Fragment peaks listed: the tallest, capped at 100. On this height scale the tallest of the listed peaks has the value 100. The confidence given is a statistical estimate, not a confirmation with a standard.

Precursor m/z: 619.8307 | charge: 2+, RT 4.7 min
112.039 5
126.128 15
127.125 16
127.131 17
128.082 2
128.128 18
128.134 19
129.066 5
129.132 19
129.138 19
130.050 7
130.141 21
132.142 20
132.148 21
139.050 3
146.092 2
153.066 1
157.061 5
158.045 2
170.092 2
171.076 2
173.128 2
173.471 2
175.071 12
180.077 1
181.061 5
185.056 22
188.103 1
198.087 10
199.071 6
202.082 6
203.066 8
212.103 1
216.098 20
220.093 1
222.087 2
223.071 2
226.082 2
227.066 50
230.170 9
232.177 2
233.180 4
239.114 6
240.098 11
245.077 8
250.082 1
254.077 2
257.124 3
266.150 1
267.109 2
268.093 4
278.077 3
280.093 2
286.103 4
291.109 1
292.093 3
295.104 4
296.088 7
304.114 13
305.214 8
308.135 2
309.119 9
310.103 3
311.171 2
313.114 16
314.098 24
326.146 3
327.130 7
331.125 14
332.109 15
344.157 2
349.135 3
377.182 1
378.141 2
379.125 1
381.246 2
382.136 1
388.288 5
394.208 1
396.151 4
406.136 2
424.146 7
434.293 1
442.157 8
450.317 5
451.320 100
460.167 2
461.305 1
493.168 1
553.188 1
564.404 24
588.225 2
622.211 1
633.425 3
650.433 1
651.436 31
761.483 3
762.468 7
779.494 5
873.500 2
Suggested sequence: [Acetyl]-SDSQQSIK[iTRAQ8plex] (very high, 99%)
Modified residues: acetylation on the N-terminus and an iTRAQ 8-plex tag on K8 | Formula: C44[13C]7H87N14[15N]O20 | Mass error: +0.9 ppm | Matched intensity: 43% | Bonds covered: 7 of 7 | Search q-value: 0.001 | Observed mass: 1237.647 Da | Residues the ladder does not order: none
Interpreted peaks:
b(1)	130.050
b(2)-H2O	227.066
b(2)	245.077
a(3)	304.114
cleaved tag	305.214
int. DSQ-H2O	313.114
b(3)-H2O	314.098
int. SQQ-H2O	326.146
int. DSQ	331.125
b(3)	332.109
int. SQQ	344.157
y(4)-H2O++	381.246
y(1)-NH3	434.293
b(4)-H2O	442.157
y(1)	451.320
b(4)	460.167
y(2)	564.404
b(5)	588.225
y(3)-H2O	633.425
y(3)	651.436
y(4)-H2O	761.483
y(4)-NH3	762.468
y(4)	779.494

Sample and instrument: Origin (species): Saccharomyces cerevisiae. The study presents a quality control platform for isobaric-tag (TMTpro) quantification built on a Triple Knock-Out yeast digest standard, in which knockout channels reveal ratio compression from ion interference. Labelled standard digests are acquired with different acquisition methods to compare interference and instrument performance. Enzymatic digestion was performed using trypsin. Precursors were fragmented using HCD.